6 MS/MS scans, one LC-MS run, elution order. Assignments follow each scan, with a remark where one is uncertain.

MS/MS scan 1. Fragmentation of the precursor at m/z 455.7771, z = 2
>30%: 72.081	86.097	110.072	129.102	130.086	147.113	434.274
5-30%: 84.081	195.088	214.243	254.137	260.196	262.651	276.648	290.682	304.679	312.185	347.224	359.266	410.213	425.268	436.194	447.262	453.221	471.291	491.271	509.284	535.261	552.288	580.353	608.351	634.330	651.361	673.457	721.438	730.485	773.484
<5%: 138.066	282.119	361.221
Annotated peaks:
| m/z | ion |
|---|---|
| 147.11 | y1 +K |
| 260.20 | y2 +I |
| 359.27 | y3 +V |
| 773.48 | y7 |
| 195.09 | b2 +HG |
| 282.12 | b3 +S |
| 453.22 | b4 +K(carb) |
| 552.29 | b5 +V |
| 276.65 | b5++ |
| 651.36 | b6 +V |
| 129.10 | y1-H2O |
| 130.09 | y1-NH3 |
| 436.19 | b4-NH3 |
| 535.26 | b5-NH3 |
| 634.33 | b6-NH3 |
| 447.26 | precursor-NH3++ |
| 72.08 | imm(V) |
| 84.08 | imm(K-NH3) |
| 86.10 | imm(L/I) |
| 110.07 | imm(H) |
Possible identities:
1) HGSK(carb)VVIK 90%

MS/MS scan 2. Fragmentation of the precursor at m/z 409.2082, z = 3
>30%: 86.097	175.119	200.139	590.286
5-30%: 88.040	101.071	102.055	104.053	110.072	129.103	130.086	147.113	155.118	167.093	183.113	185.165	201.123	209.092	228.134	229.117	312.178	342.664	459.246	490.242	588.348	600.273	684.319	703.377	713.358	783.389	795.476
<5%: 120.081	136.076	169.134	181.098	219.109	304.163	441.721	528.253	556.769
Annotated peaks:
| m/z | ion |
|---|---|
| 175.12 | y1 +R |
| 304.16 | y2 +E |
| 490.24 | y3 +W |
| 684.32 | y4 +H(cam) |
| 342.66 | y4++ |
| 783.39 | y5 +V |
| 528.25 | y8++ +SGQ |
| 556.77 | y9++ +G |
| 200.14 | internal-QV-CO |
| 228.13 | internal-QV |
| 86.10 | imm(L/I) |
| 101.07 | imm(Q) |
| 102.06 | imm(E) |
| 110.07 | imm(H) |
Possible identities:
1) IGSGQVH(cam)WER 75%

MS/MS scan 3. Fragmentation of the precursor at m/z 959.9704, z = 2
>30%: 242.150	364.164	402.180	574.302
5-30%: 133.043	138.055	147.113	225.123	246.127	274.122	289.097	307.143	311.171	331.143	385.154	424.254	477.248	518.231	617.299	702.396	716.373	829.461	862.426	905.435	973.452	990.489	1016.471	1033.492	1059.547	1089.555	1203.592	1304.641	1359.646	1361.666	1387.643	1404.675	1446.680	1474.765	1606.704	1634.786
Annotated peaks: none made
Possible identities: unidentified

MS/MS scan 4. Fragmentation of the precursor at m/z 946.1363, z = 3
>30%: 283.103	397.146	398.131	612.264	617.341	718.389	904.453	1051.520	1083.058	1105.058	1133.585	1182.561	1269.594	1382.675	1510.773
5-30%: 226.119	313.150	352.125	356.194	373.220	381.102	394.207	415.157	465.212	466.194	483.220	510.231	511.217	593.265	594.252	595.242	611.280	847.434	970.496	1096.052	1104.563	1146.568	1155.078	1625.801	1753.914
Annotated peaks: none made
Possible identities: no peptide assigned

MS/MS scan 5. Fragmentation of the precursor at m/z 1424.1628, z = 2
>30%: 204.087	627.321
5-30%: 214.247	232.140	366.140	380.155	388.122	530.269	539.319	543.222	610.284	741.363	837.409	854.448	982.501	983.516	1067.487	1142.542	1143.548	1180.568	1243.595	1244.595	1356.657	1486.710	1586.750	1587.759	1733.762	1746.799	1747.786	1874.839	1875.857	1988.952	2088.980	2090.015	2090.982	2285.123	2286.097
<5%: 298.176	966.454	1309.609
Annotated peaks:
| m/z | ion |
|---|---|
| 232.14 | y2 +GR |
| 530.27 | y5 +PSN |
| 627.32 | y6 +P |
| 741.36 | y7 +N |
| 854.45 | y8 +L |
| 982.50 | y10 +GA |
| 1142.54 | y11 +C(cam) |
| 1243.60 | y12 +T |
| 1356.66 | y13 +L |
| 1586.75 | y15 +TE |
| 1746.80 | y16 +C(cam) |
| 1875.86 | y17 +Q(deam) |
| 1988.95 | y18 +L |
| 2286.10 | y21 +PVT |
| 1143.55 | y21++ |
| 610.28 | y6-NH3 |
| 837.41 | y8-NH3 |
| 543.22 | b5-H2O |
| 298.18 | internal-TPV |
| 1244.60 | y12 isotope |
| 1587.76 | y15 isotope |
Possible identities:
1) DGTWTPVTLQ(deam)C(cam)TELTC(cam)GALNPPSNGR with an M+1 precursor 70%
2) DGTWTPVTLQC(cam)TELTC(cam)GALNPPSNGR with an M+2 precursor 20%

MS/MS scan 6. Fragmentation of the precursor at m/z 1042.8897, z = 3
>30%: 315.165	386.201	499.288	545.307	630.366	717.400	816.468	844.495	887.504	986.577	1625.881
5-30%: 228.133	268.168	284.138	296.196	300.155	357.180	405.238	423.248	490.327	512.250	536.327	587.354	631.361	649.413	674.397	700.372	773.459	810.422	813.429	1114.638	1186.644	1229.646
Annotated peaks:
| m/z | ion |
|---|---|
| 630.37 | y5 |
| 717.40 | y6 +S |
| 816.47 | y7 +V |
| 887.50 | y8 +A |
| 986.58 | y9 +V |
| 1114.64 | y10 +Q |
| 1229.65 | y11 +D |
| 1625.88 | y14 +PWL |
| 813.43 | y14++ |
| 315.17 | b3 +SNL |
| 386.20 | b4 +A |
| 499.29 | b5 +I |
| 700.37 | y6-NH3 |
| 228.13 | internal-NL |
| 284.14 | internal-PW |
| 512.25 | internal-PWLD |
Possible identities:
1) SNLAIIDVGVVSGFEPWLDQVAVSGNLK(carb)R 40%

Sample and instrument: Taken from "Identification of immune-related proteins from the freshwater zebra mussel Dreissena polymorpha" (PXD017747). Sample species: Dreissena polymorpha. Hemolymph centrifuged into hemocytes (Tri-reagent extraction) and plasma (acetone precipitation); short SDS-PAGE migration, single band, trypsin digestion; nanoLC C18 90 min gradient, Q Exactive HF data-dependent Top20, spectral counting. Digestion: trypsin. Acquisition was done on Q Exactive HF.